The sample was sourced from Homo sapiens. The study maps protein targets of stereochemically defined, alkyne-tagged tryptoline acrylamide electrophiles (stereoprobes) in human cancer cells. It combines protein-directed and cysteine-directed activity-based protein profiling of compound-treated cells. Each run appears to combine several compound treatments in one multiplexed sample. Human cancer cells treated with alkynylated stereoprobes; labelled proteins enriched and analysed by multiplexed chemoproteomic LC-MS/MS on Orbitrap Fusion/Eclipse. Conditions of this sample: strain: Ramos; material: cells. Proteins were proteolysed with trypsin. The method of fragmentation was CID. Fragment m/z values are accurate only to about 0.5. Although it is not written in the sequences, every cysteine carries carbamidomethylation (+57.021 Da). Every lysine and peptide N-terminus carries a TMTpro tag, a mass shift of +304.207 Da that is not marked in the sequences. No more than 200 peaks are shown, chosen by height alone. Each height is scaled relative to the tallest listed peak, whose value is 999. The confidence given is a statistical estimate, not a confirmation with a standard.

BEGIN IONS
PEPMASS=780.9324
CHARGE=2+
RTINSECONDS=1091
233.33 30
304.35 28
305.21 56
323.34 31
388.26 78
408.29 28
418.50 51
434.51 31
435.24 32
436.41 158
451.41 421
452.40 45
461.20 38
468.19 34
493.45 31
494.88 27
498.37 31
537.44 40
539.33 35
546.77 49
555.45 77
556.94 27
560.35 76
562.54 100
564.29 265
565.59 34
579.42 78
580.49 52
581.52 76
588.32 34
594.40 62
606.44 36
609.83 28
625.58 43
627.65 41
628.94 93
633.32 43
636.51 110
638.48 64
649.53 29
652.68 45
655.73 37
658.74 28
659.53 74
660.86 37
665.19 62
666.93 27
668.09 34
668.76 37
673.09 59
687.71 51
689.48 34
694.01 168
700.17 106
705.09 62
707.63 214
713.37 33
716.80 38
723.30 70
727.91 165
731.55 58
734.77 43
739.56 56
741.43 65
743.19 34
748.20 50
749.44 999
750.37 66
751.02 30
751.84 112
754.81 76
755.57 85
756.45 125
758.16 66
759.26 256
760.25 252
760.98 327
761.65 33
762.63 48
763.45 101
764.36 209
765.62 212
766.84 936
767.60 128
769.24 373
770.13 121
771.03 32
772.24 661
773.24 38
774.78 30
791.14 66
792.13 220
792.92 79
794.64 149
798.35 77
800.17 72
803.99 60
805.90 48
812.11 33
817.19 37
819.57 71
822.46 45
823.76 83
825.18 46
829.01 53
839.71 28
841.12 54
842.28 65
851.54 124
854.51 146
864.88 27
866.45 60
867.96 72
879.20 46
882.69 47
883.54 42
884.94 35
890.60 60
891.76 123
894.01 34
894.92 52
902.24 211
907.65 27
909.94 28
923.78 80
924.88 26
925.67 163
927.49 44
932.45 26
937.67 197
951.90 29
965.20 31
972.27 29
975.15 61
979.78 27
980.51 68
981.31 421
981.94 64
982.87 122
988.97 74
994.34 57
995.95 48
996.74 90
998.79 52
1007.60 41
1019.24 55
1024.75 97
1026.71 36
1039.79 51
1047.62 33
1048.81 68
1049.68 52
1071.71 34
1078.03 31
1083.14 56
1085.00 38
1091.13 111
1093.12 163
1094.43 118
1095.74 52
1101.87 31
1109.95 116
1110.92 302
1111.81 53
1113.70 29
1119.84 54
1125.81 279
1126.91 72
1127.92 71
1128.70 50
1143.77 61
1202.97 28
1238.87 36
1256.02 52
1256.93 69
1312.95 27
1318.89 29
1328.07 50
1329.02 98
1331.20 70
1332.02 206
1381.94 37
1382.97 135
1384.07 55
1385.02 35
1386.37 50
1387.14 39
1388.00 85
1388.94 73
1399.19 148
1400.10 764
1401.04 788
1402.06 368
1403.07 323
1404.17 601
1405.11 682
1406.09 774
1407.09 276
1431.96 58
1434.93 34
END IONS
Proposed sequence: MTTESAGQK
Assignment confidence: secure
Formula: C53[13C]14H115N13[15N]4O22S | Calculated monoisotopic mass: 1559.8474 Da | Mass error: +1.8 ppm | Intensity explained: 20% | Cleavages seen: 8 of 8 | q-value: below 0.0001 | Protein: Fanconi anemia core complex-associated protein 100 (FAAP100, Q0VG06) | Residues: 446-454 | Residues the ladder does not order: none
Fragment ions: 436.41 (b1), 451.41 (y1), 452.40 (y1 13C), 537.44 (b2), 562.54 (y2-NH3), 636.51 (y3), 638.48 (b3), 707.63 (y4), 749.44 (b4-H2O), 750.37 (b4-H2O 13C), 772.24 (precursor-H2O++), 794.64 (y5), 854.51 (b5), 907.65 (b6-H2O), 923.78 (y6), 924.88 (y6 13C), 925.67 (b6), 982.87 (b7), 1024.75 (y7), 1110.92 (b8), 1111.81 (b8 13C), 1125.81 (y8), 1126.91 (y8 13C)